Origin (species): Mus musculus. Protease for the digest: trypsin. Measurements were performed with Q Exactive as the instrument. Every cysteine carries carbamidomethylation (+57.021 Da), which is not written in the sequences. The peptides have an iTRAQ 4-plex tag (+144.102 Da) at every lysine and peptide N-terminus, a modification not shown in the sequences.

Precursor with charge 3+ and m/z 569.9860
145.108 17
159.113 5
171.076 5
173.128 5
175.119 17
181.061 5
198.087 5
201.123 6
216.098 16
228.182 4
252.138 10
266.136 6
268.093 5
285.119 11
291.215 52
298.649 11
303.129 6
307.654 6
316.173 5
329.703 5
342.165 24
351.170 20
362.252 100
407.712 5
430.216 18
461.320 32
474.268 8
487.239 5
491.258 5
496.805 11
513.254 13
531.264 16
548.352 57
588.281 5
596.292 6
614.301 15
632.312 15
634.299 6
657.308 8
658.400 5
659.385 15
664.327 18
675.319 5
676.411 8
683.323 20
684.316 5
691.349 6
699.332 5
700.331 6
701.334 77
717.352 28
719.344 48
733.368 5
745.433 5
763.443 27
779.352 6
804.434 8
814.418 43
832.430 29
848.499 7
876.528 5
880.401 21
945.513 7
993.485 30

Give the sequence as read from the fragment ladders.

Converting the precursor at m/z 569.9860 (3+) to neutral mass gives 1706.936 Da.

From the C-terminus, the y series, with water plus one proton (19.018) as its origin:
y1 291.215: +272.197 = K(+144.10)
y2 362.252: +71.037 = A
y3 461.320: +99.068 = V
y4 548.352: +87.032 = S
y5 676.411: +128.059 = Q
y6 763.443: +87.032 = S
y7 876.528: +113.085 = L/I
Last y -> MH+ (whole peptide): 831.42 = a gap, left open

Reading from the N-terminal end, the b series starts at a proton (1.007):
b2 316.173: +315.166 = maybe G + N, after taking off the terminal +144.10; order not shown
b3 430.216: +114.043 = N
b4 531.264: +101.048 = T
b5 632.312: +101.048 = T
b6 719.344: +87.032 = S
b7 832.430: +113.086 = L/I
b8 945.513: +113.083 = L/I

Partial sequence: [315.166 Da]NTTSLLSQSVAK. L is written for L/I.

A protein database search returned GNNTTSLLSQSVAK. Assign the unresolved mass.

[iTRAQ4plex]-GN weighs 315.166, for the gap of 315.166.
The peptide's calculated mass is 1706.941 Da.

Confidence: 99%
Identified fragments: [(145.108, "cleaved tag"), (173.128, "internal SL-CO"), (198.087, "internal NT-H2O"), (201.123, "internal SL"), (216.098, "internal NT"), (285.119, "internal SQS-H2O"), (291.215, "y1"), (303.129, "internal SQS"), (316.173, "b2"), (329.703, "y5-H2O++"), (362.252, "y2"), (430.216, "b3"), (461.320, "y3"), (513.254, "b4-H2O"), (531.264, "b4"), (548.352, "y4"), (614.301, "b5-H2O"), (632.312, "b5"), (658.400, "y5-H2O"), (659.385, "y5-NH3"), (676.411, "y5"), (691.349, "a6"), (701.334, "b6-H2O"), (719.344, "b6"), (745.433, "y6-H2O"), (763.443, "y6"), (804.434, "a7"), (814.418, "b7-H2O"), (832.430, "b7"), (876.528, "y7"), (945.513, "b8")]